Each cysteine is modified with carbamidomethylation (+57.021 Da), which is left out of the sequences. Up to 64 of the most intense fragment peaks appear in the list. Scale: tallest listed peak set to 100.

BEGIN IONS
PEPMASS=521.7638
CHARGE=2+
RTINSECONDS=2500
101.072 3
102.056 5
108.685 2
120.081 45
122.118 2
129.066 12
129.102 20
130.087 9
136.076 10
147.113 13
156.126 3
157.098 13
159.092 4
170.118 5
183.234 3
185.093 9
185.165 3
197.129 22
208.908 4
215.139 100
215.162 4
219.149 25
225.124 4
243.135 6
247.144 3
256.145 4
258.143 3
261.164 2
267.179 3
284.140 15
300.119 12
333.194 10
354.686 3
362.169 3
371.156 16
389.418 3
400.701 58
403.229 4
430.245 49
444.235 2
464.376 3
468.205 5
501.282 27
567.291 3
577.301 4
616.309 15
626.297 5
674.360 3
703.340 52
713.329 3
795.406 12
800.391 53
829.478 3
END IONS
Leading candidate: EIPSDAPWK
Assignment confidence: 99%
Modified residues: none | Formula: C48H71N11O15 | Calculated mass: 1041.5131 Da | Mass error: -0.1 ppm | Intensity explained: 70% | Backbone bonds with an ion: 7 of 8 | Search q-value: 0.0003 | Protein: Amine oxidase [flavin-containing] B (MAOB, P27338) | Protein positions: 128-136 | Protein's organism: Homo sapiens | Measured neutral mass: 1041.513 Da
Peak labels:
  102.06 a1
  129.10 y1-18
  130.09 y1-17
  147.11 y1
  157.10 internal PS-28
  159.09 immonium W
  185.09 internal PS
  215.14 a2
  225.12 b2-18
  243.14 b2
  256.15 internal PW-28
  284.14 internal PW
  300.12 internal PSD
  333.19 y2
  371.16 internal PSDA
  400.70 y7^2
  430.25 y3
  501.28 y4
  616.31 y5
  703.34 y6
  800.39 y7

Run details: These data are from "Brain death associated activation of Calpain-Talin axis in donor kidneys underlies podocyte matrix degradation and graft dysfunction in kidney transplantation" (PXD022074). Sample organism: Homo sapiens. Experimental condition: run type: fraction series; material: kidney cortex biopsy, pooled; fraction: gel slice 12. Peptides were generated by digestion with trypsin. The measurements were made on Q Exactive HF.